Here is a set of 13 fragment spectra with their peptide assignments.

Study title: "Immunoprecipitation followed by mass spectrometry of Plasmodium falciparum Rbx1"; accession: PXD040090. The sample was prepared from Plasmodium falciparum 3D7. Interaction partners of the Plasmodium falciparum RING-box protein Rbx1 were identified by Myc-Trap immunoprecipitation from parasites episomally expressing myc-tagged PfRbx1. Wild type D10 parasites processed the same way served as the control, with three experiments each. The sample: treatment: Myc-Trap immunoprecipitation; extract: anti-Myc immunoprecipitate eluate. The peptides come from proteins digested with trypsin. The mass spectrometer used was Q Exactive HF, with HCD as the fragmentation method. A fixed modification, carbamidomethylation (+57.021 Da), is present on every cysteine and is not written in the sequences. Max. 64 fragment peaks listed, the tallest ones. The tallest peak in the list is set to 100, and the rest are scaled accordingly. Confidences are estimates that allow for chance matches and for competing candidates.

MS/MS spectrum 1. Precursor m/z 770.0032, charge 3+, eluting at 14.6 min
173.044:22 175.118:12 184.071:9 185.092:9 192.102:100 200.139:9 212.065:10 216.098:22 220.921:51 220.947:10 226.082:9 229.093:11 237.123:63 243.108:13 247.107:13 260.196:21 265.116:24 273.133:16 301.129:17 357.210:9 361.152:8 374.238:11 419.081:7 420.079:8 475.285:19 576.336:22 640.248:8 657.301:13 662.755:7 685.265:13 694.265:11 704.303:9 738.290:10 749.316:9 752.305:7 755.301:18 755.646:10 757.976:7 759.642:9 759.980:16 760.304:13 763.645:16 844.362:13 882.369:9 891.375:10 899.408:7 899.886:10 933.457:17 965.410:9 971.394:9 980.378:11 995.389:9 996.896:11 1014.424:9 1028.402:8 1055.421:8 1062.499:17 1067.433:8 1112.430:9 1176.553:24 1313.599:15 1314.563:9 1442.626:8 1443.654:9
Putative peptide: YTNNQNMEHNENNETTNIK
Chance of being right: 99%
Next best: none in contention
Fragment assignments:
m/z 237.123: a2
m/z 247.107: b2-H2O
m/z 260.196: y2
m/z 265.116: b2
m/z 357.210: y3-NH3
m/z 361.152: b3-H2O
m/z 374.238: y3
m/z 475.285: y4
m/z 576.336: y5
m/z 657.301: y11^2
m/z 844.362: y14^2
m/z 899.886: y15-NH3^2
m/z 933.457: y8
m/z 965.410: y16^2
m/z 995.389: b8
m/z 1062.499: y9
m/z 1176.553: y10
m/z 1313.599: y11
m/z 1442.626: y12

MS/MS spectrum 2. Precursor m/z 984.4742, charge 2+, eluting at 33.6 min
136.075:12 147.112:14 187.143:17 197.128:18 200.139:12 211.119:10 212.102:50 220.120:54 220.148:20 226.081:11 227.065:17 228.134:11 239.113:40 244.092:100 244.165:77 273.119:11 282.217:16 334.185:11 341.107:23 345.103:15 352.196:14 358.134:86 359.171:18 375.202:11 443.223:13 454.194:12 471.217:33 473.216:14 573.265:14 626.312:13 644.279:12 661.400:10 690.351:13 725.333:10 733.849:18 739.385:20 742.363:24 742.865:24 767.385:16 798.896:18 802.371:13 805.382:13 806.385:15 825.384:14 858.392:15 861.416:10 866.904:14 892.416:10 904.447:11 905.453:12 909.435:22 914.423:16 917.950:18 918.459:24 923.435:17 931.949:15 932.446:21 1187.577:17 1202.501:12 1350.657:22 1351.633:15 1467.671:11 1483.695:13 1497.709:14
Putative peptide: DQNLFYTTYNSTYIPK
Chance of being right: 90%
Next best: none in contention
Fragment assignments:
m/z 136.075: imm Y
m/z 147.112: y1
m/z 226.081: b2-H2O
m/z 227.065: b2-NH3
m/z 244.092: b2
m/z 244.165: y2
m/z 341.107: b3-NH3
m/z 358.134: b3
m/z 375.202: internal NLF
m/z 443.223: a4
m/z 454.194: b4-NH3
m/z 471.217: b4
m/z 917.950: y15-H2O^2
m/z 918.459: y15-H2O^2 iso1
m/z 1350.657: y11
m/z 1497.709: y12

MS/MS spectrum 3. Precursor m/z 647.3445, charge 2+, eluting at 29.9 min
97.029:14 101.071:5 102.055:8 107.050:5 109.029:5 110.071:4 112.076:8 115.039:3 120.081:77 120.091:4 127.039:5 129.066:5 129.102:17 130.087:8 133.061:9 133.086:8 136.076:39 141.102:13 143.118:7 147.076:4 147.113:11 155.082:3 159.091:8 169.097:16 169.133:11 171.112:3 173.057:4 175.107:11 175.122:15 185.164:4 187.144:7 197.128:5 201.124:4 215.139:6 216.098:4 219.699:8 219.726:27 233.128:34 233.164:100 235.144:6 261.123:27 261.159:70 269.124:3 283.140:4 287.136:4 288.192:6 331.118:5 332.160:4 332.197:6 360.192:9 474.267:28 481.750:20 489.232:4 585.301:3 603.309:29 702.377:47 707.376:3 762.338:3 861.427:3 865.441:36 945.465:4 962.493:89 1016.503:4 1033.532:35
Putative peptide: FLAPYVEGIER
Chance of being right: 99%
Next best: none in contention
Fragment assignments:
m/z 102.055: imm E
m/z 120.081: imm F
m/z 136.076: imm Y
m/z 141.102: internal AP-CO
m/z 143.118: internal GI-CO
m/z 169.097: internal AP
m/z 171.112: internal GI
m/z 233.128: internal PY-CO
m/z 233.164: a2
m/z 261.123: internal PY
m/z 261.159: b2
m/z 287.136: y2-NH3
m/z 332.160: internal APY
m/z 332.197: b3
m/z 360.192: internal PYV
m/z 474.267: y4
m/z 481.750: y8^2
m/z 489.232: internal PYVE
m/z 585.301: y5-H2O
m/z 603.309: y5
m/z 702.377: y6
m/z 865.441: y7
m/z 945.465: y8-NH3
m/z 962.493: y8
m/z 1016.503: y9-NH3
m/z 1033.532: y9

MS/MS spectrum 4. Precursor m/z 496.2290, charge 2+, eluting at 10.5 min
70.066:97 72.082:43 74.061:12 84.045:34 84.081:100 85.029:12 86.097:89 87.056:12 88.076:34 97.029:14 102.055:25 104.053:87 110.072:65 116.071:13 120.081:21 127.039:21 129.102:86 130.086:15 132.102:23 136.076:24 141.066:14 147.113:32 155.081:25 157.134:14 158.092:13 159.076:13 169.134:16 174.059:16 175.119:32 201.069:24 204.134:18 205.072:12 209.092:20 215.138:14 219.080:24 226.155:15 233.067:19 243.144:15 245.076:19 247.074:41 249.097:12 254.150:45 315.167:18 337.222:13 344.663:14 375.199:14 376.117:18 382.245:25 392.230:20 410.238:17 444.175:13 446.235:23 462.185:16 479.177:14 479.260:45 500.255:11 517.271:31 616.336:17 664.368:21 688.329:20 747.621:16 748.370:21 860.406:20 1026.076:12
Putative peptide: MDEVANQGK
Chance of being right: 99%
Next best: none in contention
Fragment assignments:
m/z 72.082: imm V
m/z 84.045: imm E-H2O
m/z 84.081: imm K-NH3
m/z 87.056: imm N
m/z 102.055: imm E
m/z 104.053: imm M
m/z 129.102: y1-H2O
m/z 130.086: y1-NH3
m/z 147.113: y1
m/z 204.134: y2
m/z 219.080: a2
m/z 247.074: b2
m/z 315.167: y3-NH3
m/z 376.117: b3
m/z 446.235: y4
m/z 517.271: y5
m/z 616.336: y6
m/z 860.406: y8

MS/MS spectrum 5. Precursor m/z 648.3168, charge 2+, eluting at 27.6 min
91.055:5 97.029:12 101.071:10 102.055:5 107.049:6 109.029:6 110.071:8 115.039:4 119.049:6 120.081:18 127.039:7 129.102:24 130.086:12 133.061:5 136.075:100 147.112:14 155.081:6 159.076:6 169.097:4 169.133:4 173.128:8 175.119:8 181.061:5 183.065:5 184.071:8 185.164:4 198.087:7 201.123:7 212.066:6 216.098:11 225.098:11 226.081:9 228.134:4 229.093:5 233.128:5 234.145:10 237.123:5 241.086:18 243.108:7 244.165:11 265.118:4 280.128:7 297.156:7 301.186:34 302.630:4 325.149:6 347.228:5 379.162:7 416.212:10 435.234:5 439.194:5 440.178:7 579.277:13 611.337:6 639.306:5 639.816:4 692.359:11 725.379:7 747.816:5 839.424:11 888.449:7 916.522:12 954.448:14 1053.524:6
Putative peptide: QNVDFLYDGPK
Chance of being right: 99%
Next best: none in contention
Fragment assignments:
m/z 101.071: a1
m/z 120.081: imm F
m/z 129.102: y1-H2O
m/z 130.086: y1-NH3
m/z 136.075: imm Y
m/z 147.112: y1
m/z 155.081: internal GP
m/z 225.098: b2-H2O
m/z 226.081: b2-NH3
m/z 243.108: b2
m/z 244.165: y2
m/z 301.186: y3
m/z 325.149: b3-NH3
m/z 416.212: y4
m/z 439.194: b4-H2O
m/z 440.178: b4-NH3
m/z 579.277: y5
m/z 639.306: precursor-H2O^2
m/z 692.359: y6
m/z 839.424: y7
m/z 954.448: y8
m/z 1053.524: y9

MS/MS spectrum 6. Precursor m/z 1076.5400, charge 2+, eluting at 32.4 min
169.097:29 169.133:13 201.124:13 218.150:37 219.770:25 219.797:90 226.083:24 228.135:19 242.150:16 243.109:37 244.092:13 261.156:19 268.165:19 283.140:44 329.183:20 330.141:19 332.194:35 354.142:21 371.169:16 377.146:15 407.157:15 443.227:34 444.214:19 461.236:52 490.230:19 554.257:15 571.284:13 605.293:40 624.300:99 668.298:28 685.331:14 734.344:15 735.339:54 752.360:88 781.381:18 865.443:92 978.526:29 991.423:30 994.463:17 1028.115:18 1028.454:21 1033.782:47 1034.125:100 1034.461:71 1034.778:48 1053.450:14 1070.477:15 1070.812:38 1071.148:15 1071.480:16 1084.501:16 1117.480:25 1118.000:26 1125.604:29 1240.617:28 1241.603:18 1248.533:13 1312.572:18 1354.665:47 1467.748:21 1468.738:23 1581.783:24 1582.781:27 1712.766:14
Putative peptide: LSNQQNLNDFIIQYNEAK
Chance of being right: 99%
Next best: none in contention
Fragment assignments:
m/z 201.124: b2
m/z 218.150: y2
m/z 226.083: internal NE-H2O
m/z 228.135: internal NL
m/z 242.150: internal IQ
m/z 243.109: internal NQ
m/z 244.092: internal NE
m/z 329.183: y3-H2O
m/z 330.141: internal SNQ
m/z 371.169: internal NQQ
m/z 377.146: internal NDF
m/z 407.157: internal YNE
m/z 443.227: b4
m/z 444.214: y4-NH3
m/z 461.236: y4
m/z 490.230: internal LNDF
m/z 554.257: b5-NH3
m/z 571.284: b5
m/z 624.300: y5
m/z 668.298: b6-NH3
m/z 685.331: b6
m/z 734.344: y6-H2O
m/z 735.339: y6-NH3
m/z 752.360: y6
m/z 781.381: b7-NH3
m/z 865.443: y7
m/z 978.526: y8
m/z 1125.604: y9
m/z 1240.617: y10
m/z 1354.665: y11
m/z 1467.748: y12
m/z 1581.783: y13
m/z 1582.781: y13 iso1

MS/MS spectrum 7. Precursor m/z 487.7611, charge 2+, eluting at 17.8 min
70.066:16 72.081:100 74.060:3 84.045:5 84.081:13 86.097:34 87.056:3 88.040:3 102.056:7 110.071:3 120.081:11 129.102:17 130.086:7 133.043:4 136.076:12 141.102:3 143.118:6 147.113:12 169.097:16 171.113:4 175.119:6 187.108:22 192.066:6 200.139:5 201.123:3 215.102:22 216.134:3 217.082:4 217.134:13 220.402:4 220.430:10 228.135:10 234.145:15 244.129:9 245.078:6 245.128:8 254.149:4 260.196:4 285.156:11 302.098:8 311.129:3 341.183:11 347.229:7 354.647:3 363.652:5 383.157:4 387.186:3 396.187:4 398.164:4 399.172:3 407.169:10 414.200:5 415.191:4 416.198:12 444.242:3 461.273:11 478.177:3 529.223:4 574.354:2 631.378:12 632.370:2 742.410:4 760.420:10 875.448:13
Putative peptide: VDEGINISK
Chance of being right: 99%
Next best: none in contention
Fragment assignments:
m/z 72.081: imm V
m/z 84.045: imm E-H2O
m/z 84.081: imm K-NH3
m/z 86.097: imm L/I
m/z 87.056: imm N
m/z 88.040: imm D
m/z 102.056: imm E
m/z 129.102: y1-H2O
m/z 130.086: y1-NH3
m/z 143.118: internal GI-CO
m/z 147.113: y1
m/z 171.113: internal GI
m/z 187.108: a2
m/z 200.139: internal IN-CO
m/z 201.123: internal IS
m/z 215.102: b2
m/z 216.134: y2-H2O
m/z 217.082: internal DE-CO
m/z 228.135: internal IN
m/z 234.145: y2
m/z 245.078: internal DE
m/z 285.156: internal GIN
m/z 302.098: internal DEG
m/z 347.229: y3
m/z 383.157: b4-H2O
m/z 414.200: internal EGIN
m/z 444.242: y4-NH3
m/z 461.273: y4
m/z 574.354: y5
m/z 631.378: y6
m/z 742.410: y7-H2O
m/z 760.420: y7
m/z 875.448: y8

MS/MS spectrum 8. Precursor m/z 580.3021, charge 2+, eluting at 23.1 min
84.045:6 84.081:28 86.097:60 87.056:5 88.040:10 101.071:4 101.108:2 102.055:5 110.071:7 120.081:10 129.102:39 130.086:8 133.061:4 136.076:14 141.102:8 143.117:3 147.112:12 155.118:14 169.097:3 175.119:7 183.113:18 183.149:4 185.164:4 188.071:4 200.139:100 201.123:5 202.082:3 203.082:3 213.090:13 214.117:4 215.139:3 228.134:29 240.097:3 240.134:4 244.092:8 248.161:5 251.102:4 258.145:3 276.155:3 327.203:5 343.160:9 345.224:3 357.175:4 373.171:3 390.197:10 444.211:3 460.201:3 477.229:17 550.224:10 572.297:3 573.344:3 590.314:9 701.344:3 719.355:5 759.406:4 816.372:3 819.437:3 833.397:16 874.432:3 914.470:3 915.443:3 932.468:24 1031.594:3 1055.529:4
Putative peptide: NIVNELSNEK
Chance of being right: 99%
Next best: none in contention
Fragment assignments:
m/z 84.045: imm E-H2O
m/z 84.081: imm K-NH3
m/z 86.097: imm L/I
m/z 87.056: a1
m/z 101.108: imm K
m/z 102.055: imm E
m/z 129.102: y1-H2O
m/z 130.086: y1-NH3
m/z 147.112: y1
m/z 183.113: internal LS-H2O
m/z 200.139: a2
m/z 201.123: internal LS
m/z 202.082: internal SN
m/z 214.117: internal VN
m/z 228.134: b2
m/z 244.092: internal NE
m/z 258.145: y2-H2O
m/z 276.155: y2
m/z 327.203: b3
m/z 343.160: internal VNE
m/z 357.175: internal NEL
m/z 373.171: y3-NH3
m/z 390.197: y3
m/z 444.211: internal NELS
m/z 460.201: y4-NH3
m/z 477.229: y4
m/z 572.297: y5-H2O
m/z 590.314: y5
m/z 701.344: y6-H2O
m/z 719.355: y6
m/z 816.372: y7-NH3
m/z 833.397: y7
m/z 915.443: y8-NH3
m/z 932.468: y8

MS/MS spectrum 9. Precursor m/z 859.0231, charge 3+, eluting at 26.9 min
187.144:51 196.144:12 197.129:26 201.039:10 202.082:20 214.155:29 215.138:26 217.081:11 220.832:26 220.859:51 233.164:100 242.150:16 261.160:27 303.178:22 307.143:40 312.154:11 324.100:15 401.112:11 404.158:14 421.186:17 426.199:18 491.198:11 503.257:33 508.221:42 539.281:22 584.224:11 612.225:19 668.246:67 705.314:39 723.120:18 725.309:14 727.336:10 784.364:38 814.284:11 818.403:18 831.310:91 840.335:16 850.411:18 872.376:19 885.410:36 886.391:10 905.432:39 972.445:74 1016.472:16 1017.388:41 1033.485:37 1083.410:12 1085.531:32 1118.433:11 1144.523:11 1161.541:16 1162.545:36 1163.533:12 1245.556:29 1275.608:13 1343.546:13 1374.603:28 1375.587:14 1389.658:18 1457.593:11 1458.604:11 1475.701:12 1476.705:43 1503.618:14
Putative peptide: LFSEEEHLDENNTWYCSNCK
Chance of being right: 90%
Next best: none in contention
Fragment assignments:
m/z 233.164: a2
m/z 261.160: b2
m/z 307.143: y2
m/z 404.158: y3-NH3
m/z 421.186: y3
m/z 508.221: y4
m/z 668.246: y5
m/z 814.284: y6-NH3
m/z 831.310: y6
m/z 872.376: b7
m/z 1017.388: y7
m/z 1118.433: y8

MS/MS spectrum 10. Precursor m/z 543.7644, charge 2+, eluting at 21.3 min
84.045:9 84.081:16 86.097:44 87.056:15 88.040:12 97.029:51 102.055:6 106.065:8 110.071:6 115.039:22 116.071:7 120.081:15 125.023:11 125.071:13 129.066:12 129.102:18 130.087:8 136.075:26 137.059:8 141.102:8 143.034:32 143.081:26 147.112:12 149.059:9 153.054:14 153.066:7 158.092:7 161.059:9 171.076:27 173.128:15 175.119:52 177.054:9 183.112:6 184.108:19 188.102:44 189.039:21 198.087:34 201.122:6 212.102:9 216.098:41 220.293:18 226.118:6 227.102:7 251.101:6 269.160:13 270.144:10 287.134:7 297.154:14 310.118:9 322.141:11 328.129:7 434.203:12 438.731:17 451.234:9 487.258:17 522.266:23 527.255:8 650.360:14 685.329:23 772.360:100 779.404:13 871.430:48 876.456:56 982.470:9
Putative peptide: NTVSYAFER
Chance of being right: 99%
Next best: none in contention
Fragment assignments:
m/z 84.045: imm E-H2O
m/z 87.056: a1
m/z 102.055: imm E
m/z 120.081: imm F
m/z 136.075: imm Y
m/z 158.092: y1-NH3
m/z 173.128: internal TV-CO
m/z 175.119: y1
m/z 183.112: internal TV-H2O
m/z 188.102: a2
m/z 198.087: b2-H2O
m/z 201.122: internal TV
m/z 216.098: b2
m/z 251.101: internal SY
m/z 287.134: y2-NH3
m/z 297.154: b3-H2O
m/z 322.141: internal SYA
m/z 434.203: y3-NH3
m/z 451.234: y3
m/z 522.266: y4
m/z 685.329: y5
m/z 772.360: y6
m/z 871.430: y7

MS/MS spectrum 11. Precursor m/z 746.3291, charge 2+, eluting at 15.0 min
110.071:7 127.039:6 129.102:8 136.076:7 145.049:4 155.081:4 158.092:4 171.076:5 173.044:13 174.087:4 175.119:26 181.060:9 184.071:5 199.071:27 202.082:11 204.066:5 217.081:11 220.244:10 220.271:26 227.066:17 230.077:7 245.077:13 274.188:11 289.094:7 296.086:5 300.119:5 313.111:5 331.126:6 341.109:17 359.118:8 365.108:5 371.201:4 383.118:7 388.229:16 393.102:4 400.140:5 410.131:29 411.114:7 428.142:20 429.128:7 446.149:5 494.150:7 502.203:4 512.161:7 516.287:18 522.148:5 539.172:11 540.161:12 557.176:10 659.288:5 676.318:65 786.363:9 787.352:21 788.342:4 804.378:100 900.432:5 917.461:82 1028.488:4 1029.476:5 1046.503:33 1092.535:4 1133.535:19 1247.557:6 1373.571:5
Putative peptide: EDNSEIQCQNVR
Chance of being right: 99%
Next best: none in contention
Fragment assignments:
m/z 158.092: y1-NH3
m/z 174.087: internal NS-CO
m/z 175.119: y1
m/z 184.071: internal NS-H2O
m/z 202.082: internal NS
m/z 217.081: a2
m/z 227.066: b2-H2O
m/z 230.077: internal DN
m/z 245.077: b2
m/z 274.188: y2
m/z 289.094: internal QC
m/z 331.126: a3
m/z 341.109: b3-H2O
m/z 359.118: b3
m/z 371.201: y3-NH3
m/z 388.229: y3
m/z 428.142: b4-H2O
m/z 429.128: b4-NH3
m/z 446.149: b4
m/z 502.203: internal CQNV
m/z 516.287: y4
m/z 659.288: y5-NH3
m/z 676.318: y5
m/z 787.352: y6-NH3
m/z 804.378: y6
m/z 900.432: y7-NH3
m/z 917.461: y7
m/z 1028.488: y8-H2O
m/z 1029.476: y8-NH3
m/z 1046.503: y8
m/z 1133.535: y9

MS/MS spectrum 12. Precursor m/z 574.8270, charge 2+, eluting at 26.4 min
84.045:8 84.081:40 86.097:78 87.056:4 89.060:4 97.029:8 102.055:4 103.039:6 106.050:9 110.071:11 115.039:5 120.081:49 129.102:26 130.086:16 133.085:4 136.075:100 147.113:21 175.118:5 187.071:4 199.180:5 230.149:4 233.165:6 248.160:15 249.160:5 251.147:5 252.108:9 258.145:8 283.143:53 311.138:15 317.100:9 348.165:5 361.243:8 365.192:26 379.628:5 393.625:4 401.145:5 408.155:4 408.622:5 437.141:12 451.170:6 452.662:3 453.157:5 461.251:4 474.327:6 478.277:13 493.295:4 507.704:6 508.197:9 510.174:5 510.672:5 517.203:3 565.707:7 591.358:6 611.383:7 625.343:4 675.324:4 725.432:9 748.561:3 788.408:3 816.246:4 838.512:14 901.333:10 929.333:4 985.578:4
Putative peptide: YFLNHILTK
Chance of being right: 99%
Next best: none in contention
Fragment assignments:
m/z 84.081: imm K-NH3
m/z 86.097: imm L/I
m/z 87.056: imm N
m/z 110.071: imm H
m/z 120.081: imm F
m/z 129.102: y1-H2O
m/z 130.086: y1-NH3
m/z 136.075: imm Y
m/z 147.113: y1
m/z 230.149: y2-H2O
m/z 248.160: y2
m/z 251.147: internal HI
m/z 252.108: internal NH
m/z 283.143: a2
m/z 311.138: b2
m/z 361.243: y3
m/z 365.192: internal LNH
m/z 474.327: y4
m/z 478.277: internal LNHI
m/z 493.295: y8^2
m/z 611.383: y5
m/z 675.324: b5
m/z 725.432: y6
m/z 788.408: b6
m/z 838.512: y7
m/z 985.578: y8

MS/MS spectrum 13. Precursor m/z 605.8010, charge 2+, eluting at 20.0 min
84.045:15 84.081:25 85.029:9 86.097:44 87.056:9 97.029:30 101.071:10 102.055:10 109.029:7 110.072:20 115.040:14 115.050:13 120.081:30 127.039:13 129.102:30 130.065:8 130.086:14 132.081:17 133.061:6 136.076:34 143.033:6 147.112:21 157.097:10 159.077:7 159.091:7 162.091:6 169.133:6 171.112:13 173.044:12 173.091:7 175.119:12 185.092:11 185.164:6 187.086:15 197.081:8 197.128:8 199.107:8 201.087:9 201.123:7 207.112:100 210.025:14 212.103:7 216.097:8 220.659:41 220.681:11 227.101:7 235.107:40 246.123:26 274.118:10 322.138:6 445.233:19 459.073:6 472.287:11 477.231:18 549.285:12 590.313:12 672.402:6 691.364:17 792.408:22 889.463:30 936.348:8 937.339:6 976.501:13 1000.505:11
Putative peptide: SFSPTTINTDK
Chance of being right: 99%
Next best: none in contention
Fragment assignments:
m/z 84.081: imm K-NH3
m/z 86.097: imm L/I
m/z 87.056: imm N
m/z 120.081: imm F
m/z 129.102: y1-H2O
m/z 130.086: y1-NH3
m/z 147.112: y1
m/z 207.112: a2
m/z 235.107: b2
m/z 322.138: b3
m/z 445.233: y8^2
m/z 477.231: y4
m/z 590.313: y5
m/z 691.364: y6
m/z 792.408: y7
m/z 889.463: y8
m/z 976.501: y9